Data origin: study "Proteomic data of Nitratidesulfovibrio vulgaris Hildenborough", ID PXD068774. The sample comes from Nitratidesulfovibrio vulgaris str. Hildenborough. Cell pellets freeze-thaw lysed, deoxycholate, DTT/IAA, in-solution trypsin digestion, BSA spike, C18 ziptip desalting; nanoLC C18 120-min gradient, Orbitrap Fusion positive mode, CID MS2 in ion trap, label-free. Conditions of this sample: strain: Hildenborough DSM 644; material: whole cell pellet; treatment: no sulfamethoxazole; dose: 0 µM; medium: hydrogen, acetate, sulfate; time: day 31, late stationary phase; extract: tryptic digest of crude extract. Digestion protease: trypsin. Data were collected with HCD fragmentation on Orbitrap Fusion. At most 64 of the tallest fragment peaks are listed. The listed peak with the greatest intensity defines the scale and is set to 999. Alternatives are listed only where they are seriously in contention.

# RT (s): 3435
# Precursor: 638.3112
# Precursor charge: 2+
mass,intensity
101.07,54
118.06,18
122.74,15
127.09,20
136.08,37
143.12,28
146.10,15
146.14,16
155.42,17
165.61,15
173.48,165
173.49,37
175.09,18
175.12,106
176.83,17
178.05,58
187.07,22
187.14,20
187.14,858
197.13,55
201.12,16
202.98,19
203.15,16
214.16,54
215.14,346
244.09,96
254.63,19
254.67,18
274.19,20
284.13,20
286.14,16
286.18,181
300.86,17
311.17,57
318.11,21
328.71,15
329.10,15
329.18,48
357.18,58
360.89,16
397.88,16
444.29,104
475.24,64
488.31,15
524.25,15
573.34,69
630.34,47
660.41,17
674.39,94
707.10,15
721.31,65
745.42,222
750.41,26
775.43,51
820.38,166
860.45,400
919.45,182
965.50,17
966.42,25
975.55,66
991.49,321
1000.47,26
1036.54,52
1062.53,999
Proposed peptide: ADGIVVMDYHR
Confidence: 90%
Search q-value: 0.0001
Species: Nitratidesulfovibrio vulgaris
Residues the ladder does not order: A1-D2, M7-D8, Y9-H10
Assignments: 136.08 immonium Y, 175.12 y1, 187.07 b2, 244.09 b3, 329.18 a4, 357.18 b4, 475.24 y3, 721.31 y5, 820.38 y6, 919.45 y7